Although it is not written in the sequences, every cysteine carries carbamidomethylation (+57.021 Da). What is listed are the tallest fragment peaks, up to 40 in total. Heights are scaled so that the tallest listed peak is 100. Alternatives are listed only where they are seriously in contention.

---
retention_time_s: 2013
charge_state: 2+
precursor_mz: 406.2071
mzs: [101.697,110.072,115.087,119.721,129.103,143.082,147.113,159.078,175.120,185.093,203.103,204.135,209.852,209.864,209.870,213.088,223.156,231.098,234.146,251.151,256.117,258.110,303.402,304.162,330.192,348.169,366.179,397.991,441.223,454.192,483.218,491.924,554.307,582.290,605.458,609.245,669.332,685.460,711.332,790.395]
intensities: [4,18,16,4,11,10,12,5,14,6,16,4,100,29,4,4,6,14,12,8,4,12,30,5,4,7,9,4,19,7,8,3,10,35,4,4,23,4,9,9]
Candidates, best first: {"AADIHER": "99%"}
Mods: none
Molecular formula: C33H54N12O12
Theoretical neutral mass: 810.3984 Da
Precursor mass error: +1.5 ppm
Cleavages seen: 5 of 6
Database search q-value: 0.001
Protein match: ATP-binding cassette sub-family B member 6 (Hmt-1, Q9VF20)
Protein positions: 688-694
Taxon: Drosophila melanogaster
Order not fixed by the main ion series: none
Fragment ions: 110.07 -> imm. H | 115.09 -> a2 | 143.08 -> b2 | 175.12 -> y1 | 258.11 -> b3 | 304.16 -> y2 | 366.18 -> DIH internal | 441.22 -> y3 | 554.31 -> y4 | 669.33 -> y5

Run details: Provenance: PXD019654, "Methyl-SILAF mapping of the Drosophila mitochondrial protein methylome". The sample was sourced from Drosophila melanogaster. Proteolytic enzyme: trypsin. Acquired with HCD fragmentation.